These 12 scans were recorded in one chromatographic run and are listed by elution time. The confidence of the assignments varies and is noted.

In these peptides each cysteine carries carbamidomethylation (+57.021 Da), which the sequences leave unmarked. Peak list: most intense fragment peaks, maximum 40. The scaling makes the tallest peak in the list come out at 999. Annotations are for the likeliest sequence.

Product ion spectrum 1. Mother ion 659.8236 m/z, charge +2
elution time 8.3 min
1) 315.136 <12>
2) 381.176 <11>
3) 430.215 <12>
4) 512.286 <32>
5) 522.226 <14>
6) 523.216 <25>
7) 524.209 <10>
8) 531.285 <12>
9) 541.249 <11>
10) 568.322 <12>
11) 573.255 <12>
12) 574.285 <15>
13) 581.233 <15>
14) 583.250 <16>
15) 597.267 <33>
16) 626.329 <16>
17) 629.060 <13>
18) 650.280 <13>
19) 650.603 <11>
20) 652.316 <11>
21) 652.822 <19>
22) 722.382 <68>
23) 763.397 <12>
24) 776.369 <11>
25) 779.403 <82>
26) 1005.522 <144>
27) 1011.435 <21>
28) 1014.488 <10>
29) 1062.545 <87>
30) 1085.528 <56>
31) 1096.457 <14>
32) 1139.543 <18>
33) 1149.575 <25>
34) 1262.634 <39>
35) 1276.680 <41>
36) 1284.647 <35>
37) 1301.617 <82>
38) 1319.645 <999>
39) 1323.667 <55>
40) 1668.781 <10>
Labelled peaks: 315.136 [b4]; 522.226 [b6-18]; 523.216 [b6-17]; 597.267 [b7]; 722.382 [y8]; 779.403 [y9]
Proposed peptides:
1. GP(+15.99)SGPQGP(+15.99)GGPPGPK - 0.15
2. GP(+15.99)SGPQGPGGPP(+15.99)GPK - 0.15
Same sequence; the site is what is uncertain.

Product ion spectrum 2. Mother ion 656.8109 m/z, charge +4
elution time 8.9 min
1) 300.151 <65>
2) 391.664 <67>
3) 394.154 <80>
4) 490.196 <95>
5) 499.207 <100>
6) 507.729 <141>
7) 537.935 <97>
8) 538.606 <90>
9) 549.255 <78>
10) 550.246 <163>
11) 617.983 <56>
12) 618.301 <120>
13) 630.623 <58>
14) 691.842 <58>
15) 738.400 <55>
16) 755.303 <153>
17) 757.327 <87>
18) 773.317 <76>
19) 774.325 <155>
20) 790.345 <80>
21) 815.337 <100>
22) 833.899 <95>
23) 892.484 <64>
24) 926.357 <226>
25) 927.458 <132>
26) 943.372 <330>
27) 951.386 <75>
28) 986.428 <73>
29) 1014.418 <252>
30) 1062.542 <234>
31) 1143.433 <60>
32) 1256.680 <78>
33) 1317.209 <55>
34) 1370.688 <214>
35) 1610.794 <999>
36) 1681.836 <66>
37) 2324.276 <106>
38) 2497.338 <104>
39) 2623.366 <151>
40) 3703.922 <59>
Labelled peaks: 499.207 [b11-17(2+)]; 617.983 [y21(3+)]; 755.303 [b8-18]; 773.317 [b8]; 892.484 [y10]; 926.357 [b10-17]; 943.372 [b10]; 986.428 [a11]; 1014.418 [b11]; 1062.542 [y12]; 1610.794 [y18]; 1681.836 [y19]
Proposed peptides:
1. GDRGENGSP(+15.99)GAP(+15.99)GAP(+15.99)GHP(+15.99)GPP(+15.99)GPVGPAGK - 0.30

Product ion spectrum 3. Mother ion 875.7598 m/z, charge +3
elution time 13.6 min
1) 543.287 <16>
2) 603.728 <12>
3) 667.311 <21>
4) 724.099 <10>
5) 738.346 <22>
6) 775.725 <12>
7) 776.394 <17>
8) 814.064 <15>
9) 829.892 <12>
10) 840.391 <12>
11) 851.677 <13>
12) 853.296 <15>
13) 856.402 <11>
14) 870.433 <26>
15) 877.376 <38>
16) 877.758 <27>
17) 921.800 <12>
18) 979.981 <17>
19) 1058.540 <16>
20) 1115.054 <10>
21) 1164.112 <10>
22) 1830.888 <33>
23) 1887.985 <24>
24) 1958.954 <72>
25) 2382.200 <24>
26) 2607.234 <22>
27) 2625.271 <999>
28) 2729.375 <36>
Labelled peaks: no ion series assigned
Proposed peptides: unidentified

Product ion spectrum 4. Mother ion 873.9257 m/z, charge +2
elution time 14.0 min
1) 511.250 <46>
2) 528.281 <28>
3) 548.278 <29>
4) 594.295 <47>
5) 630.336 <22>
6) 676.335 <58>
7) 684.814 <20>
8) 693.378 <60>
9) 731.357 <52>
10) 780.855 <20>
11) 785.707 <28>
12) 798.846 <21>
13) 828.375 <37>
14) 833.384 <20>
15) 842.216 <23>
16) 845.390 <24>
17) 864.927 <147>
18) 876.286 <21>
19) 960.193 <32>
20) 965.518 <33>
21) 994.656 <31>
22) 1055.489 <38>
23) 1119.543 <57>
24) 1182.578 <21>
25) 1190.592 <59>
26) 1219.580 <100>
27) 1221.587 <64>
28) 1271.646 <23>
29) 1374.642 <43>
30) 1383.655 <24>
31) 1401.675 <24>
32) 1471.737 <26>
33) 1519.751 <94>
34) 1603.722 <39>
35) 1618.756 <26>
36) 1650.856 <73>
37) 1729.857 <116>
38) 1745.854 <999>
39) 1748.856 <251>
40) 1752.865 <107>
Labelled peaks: 511.250 [b6-17]; 528.281 [b6]; 828.375 [b9-17]; 845.390 [b9]; 864.927 [parent-18(2+)]; 1055.489 [b11-17]; 1182.578 [b12-18]; 1219.580 [y11]; 1271.646 [b13]; 1383.655 [b14-17]; 1471.737 [b15]; 1519.751 [y15]
Proposed peptides:
1. QVGSGVTTDQVQAEAKE - 0.75

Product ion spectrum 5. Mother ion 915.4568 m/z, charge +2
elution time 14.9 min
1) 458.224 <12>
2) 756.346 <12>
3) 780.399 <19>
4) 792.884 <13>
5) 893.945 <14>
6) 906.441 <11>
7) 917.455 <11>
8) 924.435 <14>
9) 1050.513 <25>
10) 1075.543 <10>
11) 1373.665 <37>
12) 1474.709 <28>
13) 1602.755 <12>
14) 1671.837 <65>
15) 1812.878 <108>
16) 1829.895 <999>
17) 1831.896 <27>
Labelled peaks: no ion series assigned
Proposed peptides: no confident match

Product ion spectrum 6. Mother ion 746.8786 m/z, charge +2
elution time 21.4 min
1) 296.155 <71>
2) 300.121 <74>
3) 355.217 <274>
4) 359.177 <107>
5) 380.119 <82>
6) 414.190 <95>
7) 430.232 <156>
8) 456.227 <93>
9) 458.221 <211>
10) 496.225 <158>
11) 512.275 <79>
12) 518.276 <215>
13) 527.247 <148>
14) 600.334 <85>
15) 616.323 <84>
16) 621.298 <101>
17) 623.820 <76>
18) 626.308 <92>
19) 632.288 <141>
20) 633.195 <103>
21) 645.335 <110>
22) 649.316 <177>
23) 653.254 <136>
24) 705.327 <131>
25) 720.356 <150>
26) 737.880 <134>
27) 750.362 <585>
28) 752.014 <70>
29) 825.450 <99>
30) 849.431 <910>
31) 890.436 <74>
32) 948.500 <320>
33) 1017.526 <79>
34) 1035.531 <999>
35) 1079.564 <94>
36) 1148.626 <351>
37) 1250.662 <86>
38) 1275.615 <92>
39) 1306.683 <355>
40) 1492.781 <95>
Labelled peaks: 430.232 [a5]; 458.221 [b5]; 518.276 [y4]; 527.247 [b6-18]; 616.323 [y11-18(2+)]; 626.308 [b7-18]; 632.288 [y5-17]; 645.335 [y12-17(2+)]; 649.316 [y5]; 737.880 [parent-18(2+)]; 750.362 [y6]; 849.431 [y7]; 948.500 [y8]; 1017.526 [y9-18]; 1035.531 [y9]; 1148.626 [y10]; 1275.615 [b12]; 1306.683 [y12]
Proposed peptides:
1. GQ(+0.98)GTLSVVTMYHAK - 0.95
Modifications: deamidation on Q2; Residues whose order the peaks leave open: G1-Q2, G3-T4, Y11-H12, A13-K14

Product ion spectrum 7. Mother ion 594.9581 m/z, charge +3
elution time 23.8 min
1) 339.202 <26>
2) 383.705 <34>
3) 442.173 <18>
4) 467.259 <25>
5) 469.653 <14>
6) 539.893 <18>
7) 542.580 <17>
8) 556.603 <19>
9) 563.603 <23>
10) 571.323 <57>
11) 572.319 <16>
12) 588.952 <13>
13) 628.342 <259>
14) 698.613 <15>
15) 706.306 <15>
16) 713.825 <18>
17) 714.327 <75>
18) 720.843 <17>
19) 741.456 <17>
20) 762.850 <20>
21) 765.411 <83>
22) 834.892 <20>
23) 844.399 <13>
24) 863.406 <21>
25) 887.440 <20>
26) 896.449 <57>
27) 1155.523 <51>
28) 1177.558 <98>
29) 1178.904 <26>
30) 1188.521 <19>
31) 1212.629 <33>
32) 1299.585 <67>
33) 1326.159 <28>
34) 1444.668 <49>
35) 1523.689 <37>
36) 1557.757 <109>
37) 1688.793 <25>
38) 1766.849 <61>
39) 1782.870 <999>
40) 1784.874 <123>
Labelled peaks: 339.202 [b3]; 467.259 [b4]; 571.323 [y5]; 588.952 [parent-18(3+)]; 628.342 [y6]; 713.825 [y12-18(2+)]; 714.327 [y12-17(2+)]; 765.411 [y7]; 834.892 [y14-17(2+)]; 887.440 [b7]; 896.449 [y8]; 1155.523 [b9]; 1299.585 [y11-17]; 1444.668 [y12]; 1557.757 [y13]; 1782.870 [parent]
Proposed peptides:
1. PQLQQYEMHGPEGLR - 0.99
Modifications: none; Residues whose order the peaks leave open: P1-Q2, Q5-E7, P11-R15

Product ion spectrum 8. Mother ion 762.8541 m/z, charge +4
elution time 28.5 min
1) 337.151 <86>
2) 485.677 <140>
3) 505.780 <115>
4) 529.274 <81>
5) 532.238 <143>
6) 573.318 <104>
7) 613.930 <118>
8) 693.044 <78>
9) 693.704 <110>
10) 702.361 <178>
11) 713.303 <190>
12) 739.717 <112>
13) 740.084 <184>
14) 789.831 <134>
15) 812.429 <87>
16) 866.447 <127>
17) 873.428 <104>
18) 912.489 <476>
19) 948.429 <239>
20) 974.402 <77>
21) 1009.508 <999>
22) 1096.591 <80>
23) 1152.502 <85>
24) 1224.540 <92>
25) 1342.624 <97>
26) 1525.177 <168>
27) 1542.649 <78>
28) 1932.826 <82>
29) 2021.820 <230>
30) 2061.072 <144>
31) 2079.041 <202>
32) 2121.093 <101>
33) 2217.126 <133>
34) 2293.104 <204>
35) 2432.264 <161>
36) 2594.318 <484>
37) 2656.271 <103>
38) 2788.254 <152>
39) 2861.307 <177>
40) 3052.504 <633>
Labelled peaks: 485.677 [b9(2+)]; 573.318 [y5]; 702.361 [y6]; 912.489 [y8]; 1096.591 [y10]; 2021.820 [b19-18]; 2061.072 [y19-18]; 2079.041 [y19]
Proposed peptides:
1. GM(+15.99)ADQDGLKPTIDKPSEDSPPLEMLGPR, carrying a calcium ion in place of two protons (+37.947 Da) at an undetermined site - 0.25
2. GMADQDGLKP(+15.99)TIDKPSEDSPPLEMLGPR and a calcium ion in place of two protons (+37.947 Da), position not fixed by the fragments - 0.05
3. GMADQDGLKPTIDKP(+15.99)SEDSPPLEMLGPR with a calcium ion in place of two protons (+37.947 Da); the site is not settled - 0.05
Same sequence; the site is what is uncertain.

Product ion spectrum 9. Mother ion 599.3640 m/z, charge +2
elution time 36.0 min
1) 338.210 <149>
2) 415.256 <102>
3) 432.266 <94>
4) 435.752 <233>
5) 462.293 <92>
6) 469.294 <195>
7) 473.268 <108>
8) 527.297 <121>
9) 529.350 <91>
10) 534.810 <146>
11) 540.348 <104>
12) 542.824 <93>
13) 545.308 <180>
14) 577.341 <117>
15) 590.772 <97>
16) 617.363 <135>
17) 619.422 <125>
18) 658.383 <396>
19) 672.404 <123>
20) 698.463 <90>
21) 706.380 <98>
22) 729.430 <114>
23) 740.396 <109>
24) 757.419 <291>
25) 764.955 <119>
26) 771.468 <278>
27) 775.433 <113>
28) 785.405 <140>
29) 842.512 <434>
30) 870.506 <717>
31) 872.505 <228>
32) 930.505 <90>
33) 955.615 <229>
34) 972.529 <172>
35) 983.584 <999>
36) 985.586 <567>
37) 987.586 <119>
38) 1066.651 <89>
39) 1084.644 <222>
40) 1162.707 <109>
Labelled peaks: no ion series assigned
Proposed peptides: not identified

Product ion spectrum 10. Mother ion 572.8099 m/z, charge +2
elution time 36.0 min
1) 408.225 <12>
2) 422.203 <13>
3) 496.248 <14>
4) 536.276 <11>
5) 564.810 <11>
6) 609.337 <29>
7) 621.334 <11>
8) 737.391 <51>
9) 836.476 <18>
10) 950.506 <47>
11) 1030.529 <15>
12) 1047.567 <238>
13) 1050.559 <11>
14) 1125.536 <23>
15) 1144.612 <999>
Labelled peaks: 408.225 [b4]; 496.248 [y4]; 536.276 [b5]; 609.337 [y5]; 737.391 [y6]; 836.476 [y7]; 950.506 [y8]; 1030.529 [y9-17]; 1047.567 [y9]; 1144.612 [parent]
Proposed peptides:
1. PPNVQLTGYR - 0.99
Modifications: none; Residues whose order the peaks leave open: T7-R10

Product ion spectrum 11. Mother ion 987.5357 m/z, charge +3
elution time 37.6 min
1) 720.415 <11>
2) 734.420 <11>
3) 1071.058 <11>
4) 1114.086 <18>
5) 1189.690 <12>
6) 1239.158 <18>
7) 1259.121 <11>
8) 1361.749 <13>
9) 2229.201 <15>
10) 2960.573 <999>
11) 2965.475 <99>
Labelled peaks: 734.420 [b6]; 1114.086 [y20(2+)]; 1239.158 [y22(2+)]; 2960.573 [parent]
Proposed peptides:
1. LQELHLSSN(+0.98)GLESLSPEFLRPVPQLR - 0.25
2. LQELHLSSNGLESLSPEFLRPVPQ(+0.98)LR - 0.10
Same sequence; the site is what is uncertain.

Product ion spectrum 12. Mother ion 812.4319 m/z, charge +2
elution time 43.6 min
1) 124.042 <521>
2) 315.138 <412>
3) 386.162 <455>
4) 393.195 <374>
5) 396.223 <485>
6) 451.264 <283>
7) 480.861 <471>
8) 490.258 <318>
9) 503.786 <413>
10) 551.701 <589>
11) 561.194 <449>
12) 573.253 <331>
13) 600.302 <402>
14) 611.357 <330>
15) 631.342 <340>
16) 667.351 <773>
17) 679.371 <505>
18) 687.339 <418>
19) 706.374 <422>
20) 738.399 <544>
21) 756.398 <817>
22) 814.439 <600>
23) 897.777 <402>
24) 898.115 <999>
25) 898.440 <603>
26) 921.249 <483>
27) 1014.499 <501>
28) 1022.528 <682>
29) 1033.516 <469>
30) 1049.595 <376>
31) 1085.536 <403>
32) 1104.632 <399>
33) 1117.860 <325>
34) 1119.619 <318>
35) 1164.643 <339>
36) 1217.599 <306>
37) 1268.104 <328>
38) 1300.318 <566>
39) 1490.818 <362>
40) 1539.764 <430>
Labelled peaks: 451.264 [y3]; 667.351 [y5]; 1014.499 [y8]; 1085.536 [y9]
Proposed peptides:
1. ITPNLAEFAFS(-18.01)LYR - 0.35

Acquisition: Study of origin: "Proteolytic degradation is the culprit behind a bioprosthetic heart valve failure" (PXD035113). The origin of the sample is Homo sapiens. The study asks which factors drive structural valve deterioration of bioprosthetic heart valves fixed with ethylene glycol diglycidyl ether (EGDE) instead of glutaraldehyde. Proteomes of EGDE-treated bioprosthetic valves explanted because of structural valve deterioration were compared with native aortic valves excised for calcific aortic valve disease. Digestion was done with trypsin. The instrument was maXis.